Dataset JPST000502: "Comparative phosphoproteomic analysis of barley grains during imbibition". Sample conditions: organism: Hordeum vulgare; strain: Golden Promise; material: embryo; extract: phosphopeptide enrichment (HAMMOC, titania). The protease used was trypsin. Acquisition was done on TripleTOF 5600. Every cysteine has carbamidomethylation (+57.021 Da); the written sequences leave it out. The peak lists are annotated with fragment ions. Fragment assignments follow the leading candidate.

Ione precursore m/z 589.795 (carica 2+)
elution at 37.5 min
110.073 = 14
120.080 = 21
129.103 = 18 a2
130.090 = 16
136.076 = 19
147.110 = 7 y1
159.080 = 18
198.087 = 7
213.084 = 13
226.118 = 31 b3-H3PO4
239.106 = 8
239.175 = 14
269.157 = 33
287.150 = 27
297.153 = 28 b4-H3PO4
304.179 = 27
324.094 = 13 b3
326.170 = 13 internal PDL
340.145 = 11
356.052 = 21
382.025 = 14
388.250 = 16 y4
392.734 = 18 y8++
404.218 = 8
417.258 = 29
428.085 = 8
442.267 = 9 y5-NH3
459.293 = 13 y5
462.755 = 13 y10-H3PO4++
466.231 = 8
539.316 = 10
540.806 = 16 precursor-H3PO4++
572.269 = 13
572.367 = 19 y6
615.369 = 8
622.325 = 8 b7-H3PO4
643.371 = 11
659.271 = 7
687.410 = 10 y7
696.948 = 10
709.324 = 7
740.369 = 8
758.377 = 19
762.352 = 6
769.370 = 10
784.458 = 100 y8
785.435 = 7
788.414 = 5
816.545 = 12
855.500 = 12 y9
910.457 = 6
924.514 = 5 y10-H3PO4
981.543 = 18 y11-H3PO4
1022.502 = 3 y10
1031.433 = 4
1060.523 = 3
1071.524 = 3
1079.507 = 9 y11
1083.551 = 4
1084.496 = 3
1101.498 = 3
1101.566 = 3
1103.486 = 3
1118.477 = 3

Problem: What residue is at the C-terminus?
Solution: The residue is lysine (K).

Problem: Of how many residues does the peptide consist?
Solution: The peptide is 12 residues long.

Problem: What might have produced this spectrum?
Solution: VGS[+79.9663]APDLAGLAK, very high, 99%

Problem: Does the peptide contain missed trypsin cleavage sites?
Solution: Zero.

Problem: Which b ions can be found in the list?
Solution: b3.